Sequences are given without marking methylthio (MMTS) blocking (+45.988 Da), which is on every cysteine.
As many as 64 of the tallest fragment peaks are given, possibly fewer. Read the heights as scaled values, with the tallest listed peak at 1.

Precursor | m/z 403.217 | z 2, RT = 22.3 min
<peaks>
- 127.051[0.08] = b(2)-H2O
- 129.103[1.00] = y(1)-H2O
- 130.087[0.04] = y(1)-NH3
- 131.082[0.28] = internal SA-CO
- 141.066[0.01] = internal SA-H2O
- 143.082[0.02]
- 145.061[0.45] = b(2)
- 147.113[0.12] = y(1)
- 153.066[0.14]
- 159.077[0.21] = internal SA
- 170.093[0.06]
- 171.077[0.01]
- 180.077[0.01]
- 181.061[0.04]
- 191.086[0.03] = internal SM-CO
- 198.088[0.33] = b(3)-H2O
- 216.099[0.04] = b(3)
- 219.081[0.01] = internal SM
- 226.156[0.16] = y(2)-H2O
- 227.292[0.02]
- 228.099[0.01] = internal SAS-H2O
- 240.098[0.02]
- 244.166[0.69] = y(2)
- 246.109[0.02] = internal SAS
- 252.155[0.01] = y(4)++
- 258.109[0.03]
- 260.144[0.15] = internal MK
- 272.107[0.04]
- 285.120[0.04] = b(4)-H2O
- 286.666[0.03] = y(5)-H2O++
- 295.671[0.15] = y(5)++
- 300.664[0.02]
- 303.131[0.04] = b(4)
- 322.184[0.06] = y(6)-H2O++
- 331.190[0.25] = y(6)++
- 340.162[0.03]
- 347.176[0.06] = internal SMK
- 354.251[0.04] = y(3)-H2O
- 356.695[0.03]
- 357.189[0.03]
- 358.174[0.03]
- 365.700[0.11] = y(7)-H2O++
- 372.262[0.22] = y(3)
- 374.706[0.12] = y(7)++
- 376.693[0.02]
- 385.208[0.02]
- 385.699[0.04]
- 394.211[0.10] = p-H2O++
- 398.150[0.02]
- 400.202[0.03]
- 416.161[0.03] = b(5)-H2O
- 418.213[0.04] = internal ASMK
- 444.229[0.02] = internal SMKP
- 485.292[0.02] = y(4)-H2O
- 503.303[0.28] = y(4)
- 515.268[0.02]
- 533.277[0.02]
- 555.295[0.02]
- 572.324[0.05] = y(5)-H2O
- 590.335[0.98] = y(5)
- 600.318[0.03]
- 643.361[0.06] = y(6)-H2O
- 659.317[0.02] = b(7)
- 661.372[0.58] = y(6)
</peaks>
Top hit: GSASMKPK - 0.99
Elemental formula: C33H60N10O11S | Calculated mass: 804.4164 Da | Bond coverage: 7 of 7 | Peptide ends: one end was not made by the enzyme | Residues whose order the peaks leave open: none

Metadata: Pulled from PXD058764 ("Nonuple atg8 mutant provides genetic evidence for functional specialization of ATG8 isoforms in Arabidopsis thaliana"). The analysed material came from Arabidopsis thaliana. The sample: strain: Col-0; material: seedlings, 7-day-old; extract: streptavidin pull-down of biotinylated proteins, on-bead trypsin digest. The sample was digested using trypsin. Tandem mass spectra were obtained on Orbitrap Exploris 480 by means of HCD fragmentation.